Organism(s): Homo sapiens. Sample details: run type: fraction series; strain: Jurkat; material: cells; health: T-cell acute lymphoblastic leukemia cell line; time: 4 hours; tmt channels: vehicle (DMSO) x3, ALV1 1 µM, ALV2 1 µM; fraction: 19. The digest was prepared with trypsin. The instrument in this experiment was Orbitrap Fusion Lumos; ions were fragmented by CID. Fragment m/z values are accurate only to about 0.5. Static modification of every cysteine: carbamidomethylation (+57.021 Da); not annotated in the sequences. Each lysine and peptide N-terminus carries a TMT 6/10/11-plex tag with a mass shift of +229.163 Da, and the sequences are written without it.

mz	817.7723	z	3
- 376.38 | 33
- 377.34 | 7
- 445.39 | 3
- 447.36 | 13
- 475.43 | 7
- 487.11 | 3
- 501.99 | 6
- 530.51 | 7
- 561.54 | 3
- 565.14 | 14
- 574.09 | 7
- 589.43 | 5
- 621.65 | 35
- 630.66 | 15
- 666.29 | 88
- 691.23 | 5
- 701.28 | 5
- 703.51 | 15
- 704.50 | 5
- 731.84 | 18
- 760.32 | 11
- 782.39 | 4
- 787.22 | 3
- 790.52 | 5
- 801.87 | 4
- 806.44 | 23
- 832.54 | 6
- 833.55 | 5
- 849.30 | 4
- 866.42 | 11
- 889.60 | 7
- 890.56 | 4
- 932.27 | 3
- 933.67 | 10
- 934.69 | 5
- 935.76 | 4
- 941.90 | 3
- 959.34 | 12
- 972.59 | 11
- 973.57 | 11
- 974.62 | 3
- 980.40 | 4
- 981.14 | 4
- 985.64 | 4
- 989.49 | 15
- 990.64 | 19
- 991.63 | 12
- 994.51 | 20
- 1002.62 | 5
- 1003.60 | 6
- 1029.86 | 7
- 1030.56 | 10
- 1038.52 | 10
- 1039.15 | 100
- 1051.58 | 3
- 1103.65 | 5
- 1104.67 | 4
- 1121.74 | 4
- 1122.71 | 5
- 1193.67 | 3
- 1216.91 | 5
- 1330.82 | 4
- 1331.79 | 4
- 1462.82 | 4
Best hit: TECAVVLGSLAMGTENNVK
Match probability: 0.99
Modified residues: only the fixed ones
Calculated mass: 2450.2915 Da
Bonds covered: 13 of 18
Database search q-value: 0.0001
Residues whose order the peaks leave open: T1-V5, G8-S9
Peak identities: 376.38 (y1); 475.43 (y2); 589.43 (y3); 703.51 (y4); 832.54 (y5); 933.67 (y6); 990.64 (y7); 1121.74 (y8); 561.54 (y8++); 790.52 (b5); 889.60 (b6); 1002.62 (b7); 574.09 (b9++); 630.66 (b10++); 1330.82 (b11); 666.29 (b11++); 731.84 (b12++); 760.32 (b13++); 932.27 (b16++); 1038.52 (b18++); 972.59 (y7-H2O); 973.57 (y7-NH3); 1103.65 (y8-H2O); 565.14 (b9-H2O++); 621.65 (b10-H2O++); 377.34 (y1 isotope); 704.50 (y4 isotope); 890.56 (b6 isotope); 934.69 (y6 isotope); 991.63 (y7 isotope)